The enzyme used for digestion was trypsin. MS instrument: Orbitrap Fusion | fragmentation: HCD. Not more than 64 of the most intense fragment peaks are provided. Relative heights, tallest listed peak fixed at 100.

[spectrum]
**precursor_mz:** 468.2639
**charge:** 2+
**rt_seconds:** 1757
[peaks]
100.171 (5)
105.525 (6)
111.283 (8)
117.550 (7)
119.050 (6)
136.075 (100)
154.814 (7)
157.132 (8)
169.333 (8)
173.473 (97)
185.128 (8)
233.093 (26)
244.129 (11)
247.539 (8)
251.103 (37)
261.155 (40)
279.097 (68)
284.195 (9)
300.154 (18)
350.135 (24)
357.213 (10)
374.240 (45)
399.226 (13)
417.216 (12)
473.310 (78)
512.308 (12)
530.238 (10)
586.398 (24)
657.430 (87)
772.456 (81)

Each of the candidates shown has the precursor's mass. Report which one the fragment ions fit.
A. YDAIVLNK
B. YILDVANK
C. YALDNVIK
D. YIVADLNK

The answer is YDAIVLNK, option A.

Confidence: 99%
Peaks accounted for: {"y2 +NK": 261.155, "y3 +L": 374.240, "y4 +V": 473.310, "y5 +I": 586.398, "y6 +A": 657.430, "y7 +D": 772.456, "b2 +YD": 279.097, "b3 +A": 350.135, "y2-NH3": 244.129, "y3-NH3": 357.213, "a2": 251.103, "internal AI-CO": 157.132, "internal AI": 185.128, "internal AIV": 284.195, "internal DAI": 300.154, "internal DAIV": 399.226, "imm Y": 136.075}